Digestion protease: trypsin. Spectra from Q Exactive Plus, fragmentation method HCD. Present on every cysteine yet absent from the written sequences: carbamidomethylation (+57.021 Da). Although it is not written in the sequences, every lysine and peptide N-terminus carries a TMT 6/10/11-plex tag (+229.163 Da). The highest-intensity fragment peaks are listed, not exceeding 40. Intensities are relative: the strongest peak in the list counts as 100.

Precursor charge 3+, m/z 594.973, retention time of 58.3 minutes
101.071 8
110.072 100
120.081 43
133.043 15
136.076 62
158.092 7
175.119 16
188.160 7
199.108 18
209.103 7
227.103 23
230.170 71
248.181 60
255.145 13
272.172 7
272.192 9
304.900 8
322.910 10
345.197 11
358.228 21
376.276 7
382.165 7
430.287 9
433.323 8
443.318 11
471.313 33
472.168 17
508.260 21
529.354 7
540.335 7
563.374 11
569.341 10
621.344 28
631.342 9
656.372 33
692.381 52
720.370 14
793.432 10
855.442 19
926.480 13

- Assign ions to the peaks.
  175.119 (y1) | 272.172 (y2) | 720.370 (y6) | 345.197 (b1) | 508.260 (b2) | 621.344 (b3) | 692.381 (b4) | 855.442 (b5) | 926.480 (b6) | 158.092 (y1-NH3) | 255.145 (y2-NH3) | 569.341 (y5-CH4SO) | 656.372 (y6-CH4SO) | 793.432 (y7-CH4SO) | 209.103 (int. AH) | 110.072 (imm(H)) | 136.076 (imm(Y)) | 230.170 (tag ion)

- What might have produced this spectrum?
  DYIAYAHSTIM(ox)PR - 0.99

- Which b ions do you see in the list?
  b1, b2, b3, b4, b5 and b6.

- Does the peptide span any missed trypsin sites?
  None were missed.

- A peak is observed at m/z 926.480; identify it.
  That's b6 at m/z 926.480, in other words the first 6 residues (DYIAYA), charge 1+.